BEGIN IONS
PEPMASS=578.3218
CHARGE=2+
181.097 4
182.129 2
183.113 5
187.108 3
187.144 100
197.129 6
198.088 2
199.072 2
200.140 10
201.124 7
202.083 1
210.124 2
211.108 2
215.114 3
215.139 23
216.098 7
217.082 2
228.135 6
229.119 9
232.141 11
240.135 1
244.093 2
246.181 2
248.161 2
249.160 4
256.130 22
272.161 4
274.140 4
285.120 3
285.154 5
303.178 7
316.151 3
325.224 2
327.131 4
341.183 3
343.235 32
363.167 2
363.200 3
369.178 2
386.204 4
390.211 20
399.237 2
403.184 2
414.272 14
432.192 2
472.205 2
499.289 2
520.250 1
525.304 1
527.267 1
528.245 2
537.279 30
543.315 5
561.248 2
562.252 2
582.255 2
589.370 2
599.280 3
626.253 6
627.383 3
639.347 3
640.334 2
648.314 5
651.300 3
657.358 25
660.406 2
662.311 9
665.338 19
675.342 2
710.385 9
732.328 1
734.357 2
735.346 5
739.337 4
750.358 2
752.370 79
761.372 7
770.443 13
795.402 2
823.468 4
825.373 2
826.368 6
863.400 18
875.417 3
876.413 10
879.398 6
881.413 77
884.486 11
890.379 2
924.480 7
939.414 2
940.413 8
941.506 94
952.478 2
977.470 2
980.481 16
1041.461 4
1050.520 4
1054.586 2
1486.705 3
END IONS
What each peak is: a2 (187.144) | b2-H2O (197.129) | b2 (215.139) | y2 (246.181) | b3 (272.161) | internal LGN (285.154) | y3-H2O (325.224) | y3 (343.235) | b4-NH3 (369.178) | b4 (386.204) | y4 (414.272) | b5 (499.289) | y5-H2O (525.304) | y5 (543.315) | y6-H2O (639.347) | y6-NH3 (640.334) | y6 (657.358) | y7 (770.443) | b8-H2O (795.402) | y8 (884.486) | y9-NH3 (924.480) | y9 (941.506) | y10 (1054.586)
Peptide call: TLGNINEAPVK
Confidence in the match: very high, 99%
Modified residues: none | Molecular formula: C50H86N14O17 | Calculated monoisotopic mass: 1154.6295 Da | Matched intensity: 40% | Protein: Intermembrane lipid transfer protein VPS13 (VPS13, Q07878) | Neutral mass: 1154.629 Da

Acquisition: The sample was obtained from Saccharomyces cerevisiae. Protease for the digest: trypsin. Instrument | Orbitrap Fusion Lumos. Note that fragments of known charge are reported as if singly charged.